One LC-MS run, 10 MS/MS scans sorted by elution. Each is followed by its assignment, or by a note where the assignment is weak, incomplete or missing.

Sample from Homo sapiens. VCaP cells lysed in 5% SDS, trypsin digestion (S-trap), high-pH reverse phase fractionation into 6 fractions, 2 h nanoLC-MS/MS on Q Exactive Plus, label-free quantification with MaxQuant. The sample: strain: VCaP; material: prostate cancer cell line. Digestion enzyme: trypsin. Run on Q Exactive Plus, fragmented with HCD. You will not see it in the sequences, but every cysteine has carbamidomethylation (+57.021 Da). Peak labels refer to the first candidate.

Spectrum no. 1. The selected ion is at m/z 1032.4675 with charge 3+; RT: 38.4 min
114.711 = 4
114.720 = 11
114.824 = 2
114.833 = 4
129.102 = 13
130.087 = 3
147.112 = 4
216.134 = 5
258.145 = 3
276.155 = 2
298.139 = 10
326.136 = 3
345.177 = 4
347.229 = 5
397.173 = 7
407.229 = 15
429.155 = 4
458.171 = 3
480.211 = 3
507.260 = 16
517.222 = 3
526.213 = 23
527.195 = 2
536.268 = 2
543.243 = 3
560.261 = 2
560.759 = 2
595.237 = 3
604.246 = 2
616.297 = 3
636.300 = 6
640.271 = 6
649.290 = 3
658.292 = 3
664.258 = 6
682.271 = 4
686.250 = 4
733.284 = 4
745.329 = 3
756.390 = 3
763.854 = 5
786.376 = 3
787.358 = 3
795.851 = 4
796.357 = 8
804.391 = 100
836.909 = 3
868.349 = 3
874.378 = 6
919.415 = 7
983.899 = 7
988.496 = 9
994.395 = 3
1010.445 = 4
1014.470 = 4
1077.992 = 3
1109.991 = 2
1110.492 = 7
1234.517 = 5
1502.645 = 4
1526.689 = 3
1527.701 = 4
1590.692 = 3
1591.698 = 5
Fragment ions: y1 = 147.112; y2 = 276.155; y5 = 649.290; y10^2 = 560.261; y11 = 1234.517; y15 = 1590.692; y15^2 = 795.851; y21^2 = 1109.991; b2 = 216.134; b3 = 345.177; b5 = 517.222; b6 = 616.297; b7 = 745.329; b8 = 874.378; b14 = 1502.645; y1-H2O = 129.102; y1-NH3 = 130.087; y2-H2O = 258.145; y15-CH4SO^2 = 763.854; y15-NH3^2 = 787.358; y21-CH4SO^2 = 1077.992; y10^2 iso1 = 560.759; y15^2 iso1 = 796.357; y21^2 iso1 = 1110.492; y15 iso1 = 1591.698
Call: SKEGDVEEPTDDSLPTTGDAGGREPM(ox)EEK via the M+3 peak [highly likely, 90%]
Calculated monoisotopic mass: 3091.3412 Da
Cleavages seen: 12 of 28

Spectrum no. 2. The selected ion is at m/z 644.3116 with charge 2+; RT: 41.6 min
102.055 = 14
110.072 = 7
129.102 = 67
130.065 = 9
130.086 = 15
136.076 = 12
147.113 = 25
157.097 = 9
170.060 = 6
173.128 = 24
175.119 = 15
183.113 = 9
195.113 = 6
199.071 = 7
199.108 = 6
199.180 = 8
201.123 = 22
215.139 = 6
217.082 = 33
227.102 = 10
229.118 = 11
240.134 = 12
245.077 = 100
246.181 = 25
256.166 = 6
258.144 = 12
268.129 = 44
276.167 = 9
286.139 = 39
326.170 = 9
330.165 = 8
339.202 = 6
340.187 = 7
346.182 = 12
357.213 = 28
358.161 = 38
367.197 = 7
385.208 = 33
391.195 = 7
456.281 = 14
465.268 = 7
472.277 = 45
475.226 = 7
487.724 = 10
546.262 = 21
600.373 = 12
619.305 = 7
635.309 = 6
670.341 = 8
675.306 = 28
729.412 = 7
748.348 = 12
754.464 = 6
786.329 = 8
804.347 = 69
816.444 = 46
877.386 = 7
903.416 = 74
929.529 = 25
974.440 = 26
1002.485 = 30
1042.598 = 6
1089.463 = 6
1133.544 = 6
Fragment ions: y1 = 175.119; y3 = 346.182; y4 = 475.226; y5 = 546.262; y6 = 675.306; y7 = 804.347; y8 = 903.416; y9 = 1002.485; b1 = 157.097; b2 = 286.139; b3 = 385.208; y7-H2O = 786.329; b2-H2O = 268.129; b3-H2O = 367.197; a1 = 129.102; a2 = 258.144; a3 = 357.213; parent-H2O^2 = 635.309; int(EV-CO) = 201.123; int(EV) = 229.118; int(VEE) = 358.161; immonium E = 102.055
Call: (fo)-KEVVEEAENGR [about even, 40%]; alternatively K(fo)EVVEEAENGR [less likely, 25%]; alternatively another sequence or form [less likely, 35%]
These differ only in where the modification sits.

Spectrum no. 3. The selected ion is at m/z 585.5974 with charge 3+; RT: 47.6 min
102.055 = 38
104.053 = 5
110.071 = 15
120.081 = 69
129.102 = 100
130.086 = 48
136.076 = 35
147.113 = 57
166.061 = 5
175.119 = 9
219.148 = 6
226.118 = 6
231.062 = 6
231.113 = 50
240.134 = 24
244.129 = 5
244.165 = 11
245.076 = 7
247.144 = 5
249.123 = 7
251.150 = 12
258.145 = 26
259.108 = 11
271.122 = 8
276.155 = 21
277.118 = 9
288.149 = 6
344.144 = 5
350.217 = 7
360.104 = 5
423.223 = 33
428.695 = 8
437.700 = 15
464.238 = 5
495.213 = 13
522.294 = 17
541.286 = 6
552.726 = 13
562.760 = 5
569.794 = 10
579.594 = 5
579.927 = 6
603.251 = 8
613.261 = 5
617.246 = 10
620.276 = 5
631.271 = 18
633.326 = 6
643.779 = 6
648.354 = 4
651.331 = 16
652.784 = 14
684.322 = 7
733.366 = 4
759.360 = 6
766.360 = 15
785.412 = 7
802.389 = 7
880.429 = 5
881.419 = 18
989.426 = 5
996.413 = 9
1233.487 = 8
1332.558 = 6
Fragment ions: y1 = 147.113; y2 = 276.155; y3 = 423.223; y4 = 522.294; y5 = 651.331; y6 = 766.360; y8 = 996.413; y9^2 = 562.760; y10^2 = 620.276; y11^2 = 684.322; b2 = 277.118; b5 = 631.271; b6 = 759.360; b7^2 = 437.700; b8 = 989.426; b8^2 = 495.213; b9^2 = 552.726; b10 = 1233.487; b10^2 = 617.246; b11 = 1332.558; y1-H2O = 129.102; y1-NH3 = 130.086; y2-H2O = 258.145; y5-H2O = 633.326; b2-H2O = 259.108; b5-H2O = 613.261; b7-H2O^2 = 428.695; a1 = 102.055; a2 = 249.123; parent-H2O^3 = 579.594; int(VF-CO) = 219.148; int(DD) = 231.062; int(E(-h2o)K) = 240.134; int(KD) = 244.129; int(DE) = 245.076; int(VF) = 247.144; int(DEV) = 344.144; int(DDE) = 360.104; immonium F = 120.081; parent-H2O^3 iso1 = 579.927
Call: EFE(-h2o)KDKDDDEVFEK [more likely than not, 80%]; alternatively E(-h2o)FEKDKDDDEVFEK [less likely, 5%]; alternatively another sequence or form [less likely, 15%]
These differ only in where the modification sits.

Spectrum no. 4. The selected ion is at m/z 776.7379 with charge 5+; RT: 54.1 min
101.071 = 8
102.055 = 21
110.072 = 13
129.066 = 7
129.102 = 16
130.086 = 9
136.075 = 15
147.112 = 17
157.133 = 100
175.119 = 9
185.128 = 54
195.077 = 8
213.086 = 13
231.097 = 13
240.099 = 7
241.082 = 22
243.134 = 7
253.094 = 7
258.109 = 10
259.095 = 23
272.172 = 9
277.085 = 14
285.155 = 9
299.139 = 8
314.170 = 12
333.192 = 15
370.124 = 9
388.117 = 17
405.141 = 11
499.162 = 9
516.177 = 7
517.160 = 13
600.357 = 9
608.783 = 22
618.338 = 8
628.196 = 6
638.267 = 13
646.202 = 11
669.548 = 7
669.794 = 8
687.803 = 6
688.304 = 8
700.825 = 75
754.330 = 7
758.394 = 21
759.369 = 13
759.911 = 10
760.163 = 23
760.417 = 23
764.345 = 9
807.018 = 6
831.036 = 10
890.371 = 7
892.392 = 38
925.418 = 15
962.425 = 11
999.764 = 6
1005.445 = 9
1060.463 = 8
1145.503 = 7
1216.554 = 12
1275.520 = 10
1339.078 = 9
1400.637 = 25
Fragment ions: y1 = 147.112; y2 = 333.192; y4 = 618.338; y9 = 1216.554; y9^2 = 608.783; y11 = 1400.637; y11^2 = 700.825; y18^2 = 1145.503; y19^3 = 807.018; y22^3 = 892.392; y23^3 = 925.418; b2 = 185.128; b3 = 314.170; y1-H2O = 129.102; y1-NH3 = 130.086; a2 = 157.133; int(DP) = 213.086; int(EQ-H2O) = 240.099; int(LE) = 243.134; int(HD) = 253.094; int(EQ) = 258.109; int(EM(ox)) = 277.085; int(QVG) = 285.155; int(M(ox)EQ) = 405.141; immonium Q = 101.071; immonium E = 102.055; immonium H = 110.072
Call: ALEEEEM(ox)EQVGQAEHLEEEHDPSPEEQDREWK via the M+1 peak [highly likely, 85%]; alternatively another sequence or form [less likely, 15%]
Calculated monoisotopic mass: 3877.6497 Da
Cleavages seen: 11 of 31

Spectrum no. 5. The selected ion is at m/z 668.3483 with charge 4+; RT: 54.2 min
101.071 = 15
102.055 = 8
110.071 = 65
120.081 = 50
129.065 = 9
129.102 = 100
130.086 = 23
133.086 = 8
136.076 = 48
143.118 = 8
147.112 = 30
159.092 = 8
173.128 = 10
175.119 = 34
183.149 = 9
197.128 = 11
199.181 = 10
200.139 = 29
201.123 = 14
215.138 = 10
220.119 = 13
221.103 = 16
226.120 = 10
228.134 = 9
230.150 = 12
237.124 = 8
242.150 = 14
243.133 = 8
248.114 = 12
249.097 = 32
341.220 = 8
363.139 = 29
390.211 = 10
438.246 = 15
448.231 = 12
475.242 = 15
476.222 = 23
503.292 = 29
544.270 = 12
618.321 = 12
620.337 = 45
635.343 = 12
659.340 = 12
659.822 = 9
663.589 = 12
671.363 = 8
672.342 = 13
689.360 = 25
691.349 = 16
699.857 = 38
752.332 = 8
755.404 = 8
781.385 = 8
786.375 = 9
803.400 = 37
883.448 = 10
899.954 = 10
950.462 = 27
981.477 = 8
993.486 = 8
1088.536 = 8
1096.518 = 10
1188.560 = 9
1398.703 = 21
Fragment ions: y1 = 175.119; y3 = 390.211; y4 = 503.292; y5 = 618.321; y6 = 689.360; y7 = 803.400; y8 = 950.462; y9^2 = 544.270; y10 = 1188.560; y12 = 1398.703; y12^2 = 699.857; y16^2 = 899.954; y17^2 = 981.477; y6-NH3 = 672.342; y7-NH3 = 786.375; y12-NH3^2 = 691.349; y13-NH3^2 = 755.404; b2-H2O = 248.114; b2-NH3 = 249.097; b3-NH3 = 363.139; b4-H2O = 475.242; b4-NH3 = 476.222; a1 = 101.071; parent-NH3^4 = 663.589; int(LS-CO) = 173.128; int(LT-H2O) = 197.128; int(NI-CO) = 200.139; int(LS) = 201.123; int(LT) = 215.138; int(NI) = 228.134; int(TK) = 230.150; int(NIL) = 341.220; immonium H = 110.071; immonium F = 120.081; immonium Y = 136.076
Call: QHNILTYGNTKPLTHFNADLSQR via the M+2 peak [almost certain, 98%]
Calculated monoisotopic mass: 2667.3517 Da
Cleavages seen: 12 of 22

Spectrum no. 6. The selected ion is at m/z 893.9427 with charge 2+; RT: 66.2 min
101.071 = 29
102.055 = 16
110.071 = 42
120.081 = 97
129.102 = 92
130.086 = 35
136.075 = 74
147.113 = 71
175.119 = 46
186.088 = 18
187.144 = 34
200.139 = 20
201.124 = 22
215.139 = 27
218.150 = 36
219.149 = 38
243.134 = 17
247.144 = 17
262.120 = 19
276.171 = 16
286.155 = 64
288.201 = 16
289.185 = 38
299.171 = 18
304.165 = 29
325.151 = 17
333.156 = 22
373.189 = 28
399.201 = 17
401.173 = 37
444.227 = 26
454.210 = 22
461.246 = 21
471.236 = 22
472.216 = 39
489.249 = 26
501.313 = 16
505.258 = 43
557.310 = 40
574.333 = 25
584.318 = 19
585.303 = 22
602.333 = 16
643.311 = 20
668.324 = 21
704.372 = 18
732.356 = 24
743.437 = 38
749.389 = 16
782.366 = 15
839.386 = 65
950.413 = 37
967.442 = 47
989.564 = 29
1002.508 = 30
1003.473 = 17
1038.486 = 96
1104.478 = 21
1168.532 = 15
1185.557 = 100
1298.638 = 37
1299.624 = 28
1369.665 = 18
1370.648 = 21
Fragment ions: y1 = 147.113; y2 = 218.150; y3 = 289.185; y5 = 505.258; y6 = 668.324; y7 = 782.366; y8 = 839.386; y9 = 967.442; y10 = 1038.486; y11 = 1185.557; y12 = 1298.638; b2 = 304.165; b4 = 489.249; b5 = 602.333; b6 = 749.389; b12 = 1369.665; y1-NH3 = 130.086; y2-H2O = 200.139; y2-NH3 = 201.124; y9-NH3 = 950.413; y11-NH3 = 1168.532; b2-H2O = 286.155; b4-H2O = 471.236; b4-NH3 = 472.216; b5-H2O = 584.318; b5-NH3 = 585.303; a1 = 129.102; a2 = 276.171; a5 = 574.333; int(NA) = 186.088; int(FN) = 262.120; int(NAL) = 299.171; int(FNA) = 333.156; immonium Q = 101.071; immonium E = 102.055; immonium F = 120.081; immonium Y = 136.075
Call: (fo)-KFNALFAQGNYSEAAK [highly likely, 90%]
Calculated monoisotopic mass: 1785.8686 Da
Cleavages seen: 13 of 15

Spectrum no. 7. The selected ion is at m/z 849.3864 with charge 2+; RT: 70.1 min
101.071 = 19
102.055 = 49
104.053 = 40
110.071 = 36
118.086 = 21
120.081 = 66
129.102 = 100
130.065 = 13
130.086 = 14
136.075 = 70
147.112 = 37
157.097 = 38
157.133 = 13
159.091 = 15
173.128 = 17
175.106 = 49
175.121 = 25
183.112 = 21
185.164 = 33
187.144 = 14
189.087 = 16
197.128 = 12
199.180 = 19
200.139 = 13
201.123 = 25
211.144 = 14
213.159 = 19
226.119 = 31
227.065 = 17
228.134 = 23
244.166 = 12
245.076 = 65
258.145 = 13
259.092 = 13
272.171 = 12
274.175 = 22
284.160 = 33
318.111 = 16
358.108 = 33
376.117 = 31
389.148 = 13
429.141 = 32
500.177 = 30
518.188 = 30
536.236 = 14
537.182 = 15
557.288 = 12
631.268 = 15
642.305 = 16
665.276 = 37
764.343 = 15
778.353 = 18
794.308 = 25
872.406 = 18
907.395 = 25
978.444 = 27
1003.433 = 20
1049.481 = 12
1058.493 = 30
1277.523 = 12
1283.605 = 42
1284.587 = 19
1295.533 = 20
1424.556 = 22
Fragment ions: y1 = 118.086; y2 = 175.106; y3 = 274.175; b2 = 245.076; b3 = 376.117; b5 = 518.188; b6 = 631.268; b9 = 1003.433; b11 = 1295.533; b12 = 1424.556; y2-H2O = 157.097; y9-H2O = 1049.481; b2-H2O = 227.065; b3-H2O = 358.108; b4-H2O = 429.141; b5-H2O = 500.177; b11-H2O = 1277.523; a1 = 102.055; int(DMA) = 318.111; int(DMAA) = 389.148; int(DYEE) = 537.182; immonium M = 104.053; immonium Y = 136.075
Call: EDMAALEKDYEEVGV [almost certain, 99%]
Calculated monoisotopic mass: 1696.7502 Da
Cleavages seen: 9 of 14
Peptide ends: one end was not made by the enzyme

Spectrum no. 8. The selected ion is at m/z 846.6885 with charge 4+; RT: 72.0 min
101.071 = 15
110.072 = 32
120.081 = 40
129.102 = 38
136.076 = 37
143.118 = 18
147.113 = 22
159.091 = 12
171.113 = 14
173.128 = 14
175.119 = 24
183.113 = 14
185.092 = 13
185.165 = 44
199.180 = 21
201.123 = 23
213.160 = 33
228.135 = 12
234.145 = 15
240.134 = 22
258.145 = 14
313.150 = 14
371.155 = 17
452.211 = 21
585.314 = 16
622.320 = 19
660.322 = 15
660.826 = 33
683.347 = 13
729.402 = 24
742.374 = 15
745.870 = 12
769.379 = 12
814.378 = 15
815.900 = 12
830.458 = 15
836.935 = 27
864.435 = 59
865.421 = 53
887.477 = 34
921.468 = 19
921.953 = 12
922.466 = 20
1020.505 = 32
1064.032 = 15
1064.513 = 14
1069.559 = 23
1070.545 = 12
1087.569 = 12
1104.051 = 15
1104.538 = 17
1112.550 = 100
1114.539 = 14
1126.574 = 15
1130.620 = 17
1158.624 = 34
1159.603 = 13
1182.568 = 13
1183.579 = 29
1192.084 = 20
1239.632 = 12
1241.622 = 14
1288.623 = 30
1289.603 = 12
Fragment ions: y1 = 175.119; y10^2 = 585.314; y14^2 = 742.374; y15^2 = 815.900; y16^2 = 864.435; y17^2 = 921.468; y19^2 = 1020.505; y20^2 = 1064.032; y21^2 = 1112.550; b6 = 729.402; b7 = 830.458; b8 = 887.477; b11 = 1158.624; y23-H2O^2 = 1182.568; int(GLS-H2O) = 240.134; int(GLS) = 258.145; int(PTN) = 313.150; immonium Q = 101.071; immonium F = 120.081
Call: TRNPFLTGLSAPSPTNPFGAGEPGRPTLNQMR via the M+2 peak [highly likely, 90%]
Calculated monoisotopic mass: 3380.7048 Da
Cleavages seen: 12 of 31

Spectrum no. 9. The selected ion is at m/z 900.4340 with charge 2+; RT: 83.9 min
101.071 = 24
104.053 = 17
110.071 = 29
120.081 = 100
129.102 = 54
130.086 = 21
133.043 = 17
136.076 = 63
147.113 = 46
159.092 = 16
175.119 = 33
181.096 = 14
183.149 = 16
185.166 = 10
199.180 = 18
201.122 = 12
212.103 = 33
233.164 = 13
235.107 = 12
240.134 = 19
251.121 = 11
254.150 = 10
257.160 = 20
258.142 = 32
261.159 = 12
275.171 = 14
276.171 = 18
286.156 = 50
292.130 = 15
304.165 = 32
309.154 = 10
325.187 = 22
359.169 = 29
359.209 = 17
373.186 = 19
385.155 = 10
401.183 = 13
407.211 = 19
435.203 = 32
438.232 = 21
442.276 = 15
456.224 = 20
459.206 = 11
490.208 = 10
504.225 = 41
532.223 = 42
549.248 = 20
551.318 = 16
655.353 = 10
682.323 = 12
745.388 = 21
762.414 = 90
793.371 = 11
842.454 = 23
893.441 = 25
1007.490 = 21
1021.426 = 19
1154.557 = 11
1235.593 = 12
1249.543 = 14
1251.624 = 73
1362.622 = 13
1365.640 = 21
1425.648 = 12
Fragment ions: y1 = 147.113; y2 = 275.171; y3 = 438.232; y4 = 551.318; y6 = 762.414; y7 = 893.441; y8 = 1007.490; y9 = 1154.557; y10 = 1251.624; y11 = 1365.640; b2 = 304.165; b3 = 435.203; b4 = 549.248; b6 = 793.371; b10 = 1249.543; b11 = 1362.622; y1-NH3 = 130.086; y2-H2O = 257.160; y2-NH3 = 258.142; y6-NH3 = 745.388; b2-H2O = 286.156; b4-NH3 = 532.223; b8-NH3 = 1021.426; a1 = 129.102; a2 = 276.171; a3 = 407.211; int(NP) = 212.103; int(YQ) = 292.130; int(PNL) = 325.187; int(NPF) = 359.169; int(MPNL) = 456.224; int(FMNP) = 490.208; immonium Q = 101.071; immonium M = 104.053; immonium F = 120.081; immonium Y = 136.076
Call: (fo)-KFMNPFNMPNLYQK [more likely than not, 65%]; alternatively another sequence or form [less likely, 35%]

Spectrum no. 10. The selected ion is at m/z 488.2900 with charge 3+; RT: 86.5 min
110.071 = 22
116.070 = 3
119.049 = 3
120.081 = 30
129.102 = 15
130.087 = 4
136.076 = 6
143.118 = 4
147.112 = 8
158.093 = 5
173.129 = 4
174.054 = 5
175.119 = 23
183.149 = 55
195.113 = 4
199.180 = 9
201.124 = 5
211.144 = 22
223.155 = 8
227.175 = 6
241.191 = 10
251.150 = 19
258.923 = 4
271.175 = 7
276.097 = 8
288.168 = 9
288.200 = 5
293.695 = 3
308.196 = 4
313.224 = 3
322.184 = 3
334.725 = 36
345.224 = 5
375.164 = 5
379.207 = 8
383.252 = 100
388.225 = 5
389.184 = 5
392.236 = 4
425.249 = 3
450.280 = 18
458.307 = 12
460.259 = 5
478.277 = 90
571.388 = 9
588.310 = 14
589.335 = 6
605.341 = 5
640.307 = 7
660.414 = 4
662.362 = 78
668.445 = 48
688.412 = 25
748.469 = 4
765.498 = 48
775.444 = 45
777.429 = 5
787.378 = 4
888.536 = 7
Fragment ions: y1 = 175.119; y2 = 288.200; y4 = 605.341; y5 = 662.362; y6 = 775.444; y6^2 = 388.225; y7 = 888.536; b2 = 251.150; b3 = 322.184; b4 = 379.207; b5 = 478.277; b6^2 = 288.168; b7 = 688.412; y1-NH3 = 158.093; y2-NH3 = 271.175; y4-NH3 = 588.310; b5-H2O = 460.259; a2 = 223.155; a5 = 450.280; a7 = 660.414; int(PL-CO) = 183.149; int(LI-CO) = 199.180; int(PL) = 211.144; int(LI) = 227.175; int(GW(diox)) = 276.097; int(GW(diox)V) = 375.164; int(IGW(diox)) = 389.184; immonium H = 110.071
Call: HLAGVPLIGW(diox)VLR [highly likely, 90%]
Calculated monoisotopic mass: 1461.8456 Da
Cleavages seen: 10 of 12